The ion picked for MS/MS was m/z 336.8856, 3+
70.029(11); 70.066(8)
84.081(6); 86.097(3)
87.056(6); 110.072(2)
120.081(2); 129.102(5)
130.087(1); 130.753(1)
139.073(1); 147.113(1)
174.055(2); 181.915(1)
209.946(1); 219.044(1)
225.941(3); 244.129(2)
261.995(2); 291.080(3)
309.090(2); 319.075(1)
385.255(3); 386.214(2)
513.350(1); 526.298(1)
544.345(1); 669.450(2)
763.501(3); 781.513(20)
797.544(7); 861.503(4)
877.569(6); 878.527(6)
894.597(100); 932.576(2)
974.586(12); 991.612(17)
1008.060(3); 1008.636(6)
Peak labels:
y3 385.255
y4 513.350
y5 669.450
y6 797.544
y7 894.597
y7-NH3 877.569
a1 87.056
precursor 1008.636
int. PKRKPR 763.501
imm(P) 70.066
imm(K-NH3) 84.081
imm(L/I) 86.097
Top candidate: NPKRKPRL - 99%
Modified residues: none | Chemical formula: C44H81N17O10 | Calculated monoisotopic mass: 1007.6352 Da | Mass error: -0.3 ppm | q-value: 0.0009 | Residues whose order the peaks leave open: P6-L8

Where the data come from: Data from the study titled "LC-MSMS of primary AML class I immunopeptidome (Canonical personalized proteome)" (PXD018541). The sample originates from Homo sapiens. Conditions of this sample: material: leukemic blasts; clinical group: acute myeloid leukemia; extract: MHC class I peptides. Digestion enzyme: none used. The instrument was Q Exactive HF.